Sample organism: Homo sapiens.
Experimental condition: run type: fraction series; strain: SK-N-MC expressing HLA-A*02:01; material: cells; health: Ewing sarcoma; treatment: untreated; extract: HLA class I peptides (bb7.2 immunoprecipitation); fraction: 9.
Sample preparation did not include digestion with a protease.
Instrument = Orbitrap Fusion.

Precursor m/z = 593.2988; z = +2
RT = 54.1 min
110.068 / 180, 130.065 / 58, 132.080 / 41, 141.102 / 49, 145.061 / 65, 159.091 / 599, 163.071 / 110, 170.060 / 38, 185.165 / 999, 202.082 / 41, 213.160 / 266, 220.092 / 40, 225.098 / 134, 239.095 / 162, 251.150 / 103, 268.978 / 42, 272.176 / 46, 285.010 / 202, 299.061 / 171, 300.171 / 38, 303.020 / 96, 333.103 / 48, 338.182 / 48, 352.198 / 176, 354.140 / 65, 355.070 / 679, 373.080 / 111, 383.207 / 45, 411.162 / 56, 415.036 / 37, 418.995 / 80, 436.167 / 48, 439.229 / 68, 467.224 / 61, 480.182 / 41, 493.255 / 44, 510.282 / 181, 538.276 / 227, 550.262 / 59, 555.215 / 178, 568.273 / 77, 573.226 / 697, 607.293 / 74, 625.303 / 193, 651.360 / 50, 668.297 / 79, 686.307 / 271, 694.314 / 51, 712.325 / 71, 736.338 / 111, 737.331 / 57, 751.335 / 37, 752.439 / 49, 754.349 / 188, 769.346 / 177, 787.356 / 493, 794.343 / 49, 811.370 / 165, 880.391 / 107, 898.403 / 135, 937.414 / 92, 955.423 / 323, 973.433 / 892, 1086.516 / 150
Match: VLWTLHSEGSG
Confidence in the match: high, 99%
Other possibilities: -
Calculated monoisotopic mass: 1184.5826 Da | Error: +0.4 ppm | Share of listed intensity explained: 63% | Species: Homo sapiens | Precursor neutral mass: 1184.583 Da
Fragment ions:
145.06 y_2-H2O
159.09 Imm-W
163.07 y_2
185.17 a_2
202.08 y_3-H2O
213.16 b_2
220.09 y_3
225.10 internal HS
251.15 internal LH
272.18 internal LW-CO
300.17 internal LW
338.18 internal LHS
352.20 internal TLH
354.14 internal HSE
411.16 internal HSEG
436.17 y_5
439.23 internal TLHS
467.22 internal LHSE
538.28 internal WTLH
555.22 y_6-H2O
573.23 y_6
668.30 y_7-H2O
686.31 y_7
769.35 y_8-H2O
787.36 y_8
955.42 y_9-H2O
973.43 y_9
1086.52 y_10